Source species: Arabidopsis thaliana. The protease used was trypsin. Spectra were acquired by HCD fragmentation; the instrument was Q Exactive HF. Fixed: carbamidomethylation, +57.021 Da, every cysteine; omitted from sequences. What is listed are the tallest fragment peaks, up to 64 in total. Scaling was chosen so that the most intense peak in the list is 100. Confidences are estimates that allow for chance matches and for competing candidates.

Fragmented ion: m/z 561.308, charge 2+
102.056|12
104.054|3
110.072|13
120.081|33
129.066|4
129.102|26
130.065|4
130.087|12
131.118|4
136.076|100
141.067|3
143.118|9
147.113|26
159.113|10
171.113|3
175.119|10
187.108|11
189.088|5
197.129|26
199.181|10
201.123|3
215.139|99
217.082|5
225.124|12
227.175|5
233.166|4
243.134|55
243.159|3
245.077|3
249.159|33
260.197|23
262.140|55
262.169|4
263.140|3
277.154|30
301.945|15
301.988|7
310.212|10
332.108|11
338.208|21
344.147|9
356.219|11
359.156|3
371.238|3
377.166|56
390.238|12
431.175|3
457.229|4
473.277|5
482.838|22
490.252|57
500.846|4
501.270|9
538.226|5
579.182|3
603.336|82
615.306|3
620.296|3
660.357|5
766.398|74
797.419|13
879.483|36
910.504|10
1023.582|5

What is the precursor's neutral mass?
1120.601 Da = 2 × (m/z − 1.00728).

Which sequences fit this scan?
1) ELLYLIDDK: confident, 99%

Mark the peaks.
| m/z | ion |
|---|---|
| 102.056 | a(1) |
| 129.102 | y(1)-H2O |
| 130.087 | y(1)-NH3 |
| 136.076 | Imm-Y |
| 147.113 | y(1) |
| 199.181 | int(LL-CO) |
| 215.139 | a(2) |
| 225.124 | b(2)-H2O |
| 227.175 | int(LL) |
| 243.134 | b(2) |
| 249.159 | int(LY-CO) |
| 262.140 | y(2) |
| 277.154 | int(LY) |
| 338.208 | b(3)-H2O |
| 344.147 | int(IDD) |
| 356.219 | b(3) |
| 359.156 | y(3)-H2O |
| 377.166 | y(3) |
| 390.238 | int(LLY) |
| 457.229 | int(LIDD) |
| 490.252 | y(4) |
| 501.270 | b(4)-H2O |
| 603.336 | y(5) |
| 766.398 | y(6) |
| 879.483 | y(7) |
Probable co-eluting peptide: VSEDVMLLHGDLDLK, charge 3, m/z 561.96; its peaks: b(2) 187.108, y(2) 260.197, b(4) 431.175, y(6) 660.357, y(7) 797.419, y(8) 910.504, y(9) 1023.582